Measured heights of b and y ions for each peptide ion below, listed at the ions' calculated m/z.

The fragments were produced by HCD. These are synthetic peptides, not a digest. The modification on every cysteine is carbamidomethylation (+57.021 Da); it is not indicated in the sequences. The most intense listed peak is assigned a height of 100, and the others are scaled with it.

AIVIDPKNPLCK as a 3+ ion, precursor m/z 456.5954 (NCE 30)
147.113 7 y1
185.128 36 b2
259.144 6 y4 2+
284.197 15 b3
307.143 22 y2
380.213 2 y6 2+
397.281 2 b4
420.228 5 y3
428.739 100 y7 2+
486.253 16 y8 2+
512.308 4 b5
517.280 80 y4
542.795 3 y9 2+
592.329 2 y10 2+
759.418 6 y6
856.471 37 y7
971.498 22 y8
1084.582 2 y9

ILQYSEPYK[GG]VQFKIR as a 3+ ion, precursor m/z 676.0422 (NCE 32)
175.119 10 y1
227.175 15 b2
288.203 6 y2
355.234 9 b3
416.298 7 y3
516.819 5 y7 2+
563.366 11 y4
598.351 5 y8 2+
646.877 100 y9 2+
691.425 19 y5
711.399 5 y10 2+
754.915 19 y11 2+
790.493 23 y6
836.446 27 y12 2+
900.476 9 y13 2+
957.018 5 y14 2+
1032.631 13 y7
1195.695 5 y8
1292.747 31 y9
1421.790 2 y10
1508.822 5 y11

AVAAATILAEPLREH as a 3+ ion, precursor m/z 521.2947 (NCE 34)
156.077 20 y1
171.113 100 b2
242.150 36 b3
285.119 3 y2
313.187 9 b4
326.182 15 y5 2+
384.224 3 b5
390.704 2 y6 2+
426.222 4 y7 2+
441.220 6 y3
482.764 12 y8 2+
539.306 5 y9 2+
554.305 3 y4
589.830 5 y10 2+
625.349 5 y11 2+
651.357 78 y5
660.867 3 y12 2+
696.386 6 y13 2+
780.400 29 y6
851.437 66 y7
964.521 58 y8
1077.605 13 y9
1178.653 4 y10
1249.690 2 y11

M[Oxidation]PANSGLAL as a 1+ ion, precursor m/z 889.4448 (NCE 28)
132.102 1 y1
203.139 7 y2
245.095 51 b2
316.133 46 b3
316.223 4 y3
373.245 4 y4
430.175 63 b4
460.277 8 y5
517.208 53 b5
574.229 37 b6
574.320 25 y6
645.357 10 y7
687.313 100 b7
742.409 25 y8
758.350 82 b8

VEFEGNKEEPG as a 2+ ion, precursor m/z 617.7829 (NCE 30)
173.092 100 y2
229.118 54 b2
302.135 2 y3
376.187 6 b3
503.727 4 y9 2+
505.229 2 b4
559.272 6 y5
673.315 3 y6
676.294 2 b6
730.337 19 y7
804.389 2 b7
859.379 10 y8
933.431 7 b8
1006.448 23 y9
1062.474 27 b9
1135.490 3 y10

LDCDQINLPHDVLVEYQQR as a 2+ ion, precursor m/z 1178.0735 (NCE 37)
175.119 13 y1
229.118 3 b2
303.178 4 y2
389.149 11 b3
504.176 16 b4
594.299 28 y4
632.234 20 b5
643.828 3 y10 2+
692.354 3 y11 2+
723.342 21 y5
745.319 4 b6
822.410 20 y6
859.361 4 b7
935.495 21 y7
972.445 3 b8
1034.563 35 y8
1149.590 26 y9
1286.649 10 y10
1383.702 100 y11
1496.786 10 y12
1610.828 16 y13

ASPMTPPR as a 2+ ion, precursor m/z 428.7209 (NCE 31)
159.076 9 b2
175.119 11 y1
272.172 3 y2
349.686 100 y6 2+
369.224 42 y3
393.202 2 y7 2+
470.272 86 y4
601.313 49 y5
698.365 37 y6

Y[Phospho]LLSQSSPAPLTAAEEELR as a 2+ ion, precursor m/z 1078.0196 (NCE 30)
175.119 5 y1
288.203 8 y2
357.121 42 b2
417.246 5 y3
470.205 19 b3
546.288 8 y4
557.237 10 b4
564.798 7 y10 2+
648.843 3 y12 2+
675.331 8 y5
685.296 4 b5
692.359 1 y13 2+
746.368 15 y6
772.328 4 b6
817.405 14 y7
859.360 2 b7
918.453 17 y8
1027.450 2 b9
1031.537 3 y9
1128.589 64 y10
1199.627 8 y11
1296.679 100 y12
1383.711 28 y13
1470.743 29 y14
1598.802 5 y15
1685.834 5 y16

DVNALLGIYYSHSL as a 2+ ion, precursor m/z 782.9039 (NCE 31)
110.071 6 immonium H
132.102 2 y1
215.103 20 b2
219.134 1 y2
329.146 67 b3
356.193 35 y3
400.183 100 b4
443.225 31 y4
513.267 35 b5
606.288 21 y5
626.351 10 b6
683.372 11 b7
769.352 37 y6
796.456 3 b8
882.436 11 y7
939.457 84 y8
1052.541 54 y9
1165.625 23 y10
1236.662 7 y11
1350.705 4 y12

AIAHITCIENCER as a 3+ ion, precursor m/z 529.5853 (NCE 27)
175.119 5 y1
185.128 9 b2
232.600 1 y3 2+
289.621 5 y4 2+
304.162 5 y2
384.197 17 b7 2+
393.224 6 b4
410.685 4 y6 2+
440.739 4 b8 2+
464.192 19 y3
490.700 2 y7 2+
506.309 11 b5
562.282 2 b10 2+
578.235 95 y4
607.356 16 b6
701.814 24 y11 2+
707.278 100 y5
758.356 5 y12 2+
767.387 71 b7
820.362 17 y6
880.471 24 b8
980.392 2 y7
1009.514 8 b9
1081.440 6 y8
1194.524 4 y9

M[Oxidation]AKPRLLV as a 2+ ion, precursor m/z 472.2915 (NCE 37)
118.086 3 y1
219.080 5 b2
231.170 2 y2
299.208 2 y5 2+
300.668 5 b5 2+
357.210 1 b6 2+
363.255 3 y6 2+
398.774 1 y7 2+
500.355 4 y4
597.408 100 y5
725.503 18 y6
796.540 10 y7

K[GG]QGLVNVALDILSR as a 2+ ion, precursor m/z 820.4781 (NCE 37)
175.119 10 y1
262.151 6 y2
371.204 13 b2
375.235 9 y3
428.225 7 b3
488.319 40 y4
541.309 8 b4
603.346 11 y5
640.378 7 b5
716.430 12 y6
754.421 2 b6
787.467 44 y7
853.489 3 b7
886.536 18 y8
1000.579 60 y9
1099.647 53 y10
1212.731 14 y11
1269.753 100 y12
1397.811 14 y13

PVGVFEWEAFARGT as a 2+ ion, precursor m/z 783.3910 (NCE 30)
120.066 8 y1
197.128 46 b2
254.150 68 b3
353.218 43 b4
500.287 14 b5
551.294 9 y5
622.331 28 y6
695.351 9 b12 2+
751.373 30 y7
937.453 55 y8
1066.495 38 y9
1213.564 100 y10
1312.632 10 y11
1369.654 92 y12